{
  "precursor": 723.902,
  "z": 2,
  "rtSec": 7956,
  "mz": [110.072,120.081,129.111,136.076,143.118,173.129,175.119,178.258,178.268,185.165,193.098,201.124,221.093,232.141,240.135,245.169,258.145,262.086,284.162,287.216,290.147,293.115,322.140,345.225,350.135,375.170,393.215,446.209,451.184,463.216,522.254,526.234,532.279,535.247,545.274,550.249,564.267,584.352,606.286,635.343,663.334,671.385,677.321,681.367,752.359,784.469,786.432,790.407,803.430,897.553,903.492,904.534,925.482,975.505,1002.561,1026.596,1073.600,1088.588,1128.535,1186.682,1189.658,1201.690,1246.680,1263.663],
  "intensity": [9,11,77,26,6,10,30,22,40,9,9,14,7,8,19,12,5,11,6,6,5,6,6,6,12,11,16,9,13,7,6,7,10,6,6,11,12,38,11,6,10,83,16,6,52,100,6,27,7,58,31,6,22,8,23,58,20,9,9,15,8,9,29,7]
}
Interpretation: VTGYEIISPAALGR
Probability correct: 99%
PTMs: none; Calculated mass: 1445.7878 Da; Matched intensity: 50%; Protein's organism: Rhizobium etli; Measured neutral mass: 1445.789 Da; Residues whose order the peaks leave open: V1-T2, P9-A11
Annotation:
784.47 → y8
671.39 → y7
1026.60 → y10
897.55 → y9
584.35 → y6
175.12 → y1
1246.68 → y12
136.08 → immonium Y
240.14 → b3-H2O
201.12 → b2
451.18 → internal-TGYE
350.14 → internal-GYE
550.25 → b5
173.13 → a2
663.33 → b6
193.10 → internal-GY-CO
232.14 → y2
1189.66 → y11
221.09 → internal-GY
463.22 → internal-GYEI
293.12 → internal-YE
322.14 → internal-TGY
345.23 → y3
635.34 → a6
522.25 → a5
258.15 → b3

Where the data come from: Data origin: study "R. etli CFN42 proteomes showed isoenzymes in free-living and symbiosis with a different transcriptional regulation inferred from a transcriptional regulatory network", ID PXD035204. Organism: Rhizobium etli CFN 42. Conditions of this sample: strain: CFN42; material: free-living cells; setting: free-living culture; time: 6 h growth; medium: minimal medium with ammonium chloride and succinate. Proteins were cut into peptides with trypsin. Acquired on LTQ with HCD.